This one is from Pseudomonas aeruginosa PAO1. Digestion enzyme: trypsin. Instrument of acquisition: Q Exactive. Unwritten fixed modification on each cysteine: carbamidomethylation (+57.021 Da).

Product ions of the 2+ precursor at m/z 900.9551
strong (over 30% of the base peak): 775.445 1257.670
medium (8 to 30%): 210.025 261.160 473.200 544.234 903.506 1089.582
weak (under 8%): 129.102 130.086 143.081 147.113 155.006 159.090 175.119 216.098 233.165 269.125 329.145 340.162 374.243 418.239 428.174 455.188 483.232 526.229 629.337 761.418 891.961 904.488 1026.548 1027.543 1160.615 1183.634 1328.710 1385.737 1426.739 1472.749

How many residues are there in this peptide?
18 residues in total.

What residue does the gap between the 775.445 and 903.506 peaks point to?
The residue matching the gap of 128.061 is glutamine (Q), residue mass 128.059.

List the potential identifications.
  AAADSGAPAWQPFLGVSR - 0.99

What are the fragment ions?
143.081,b2+
159.090,imm W
175.119,y1+
216.098,int. SGA
233.165,int. FL-CO
261.160,int. FL
329.145,b4+
418.239,y4+
455.188,b6-H2O+
473.200,b6+
483.232,int. PAWQ
526.229,b7-H2O+
544.234,b7+
629.337,y11++
775.445,y7+
891.961,parent-H2O++
903.506,y8+
1089.582,y9+
1160.615,y10+
1257.670,y11+
1328.710,y12+
1385.737,y13+
1472.749,y14+

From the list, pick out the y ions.
y1, y4, y7, y8, y9, y10, y11, y12, y13 and y14.

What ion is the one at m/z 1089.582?
The signal at m/z 1089.582 is annotated y9+: the last 9 residues (WQPFLGVSR), charge 1+.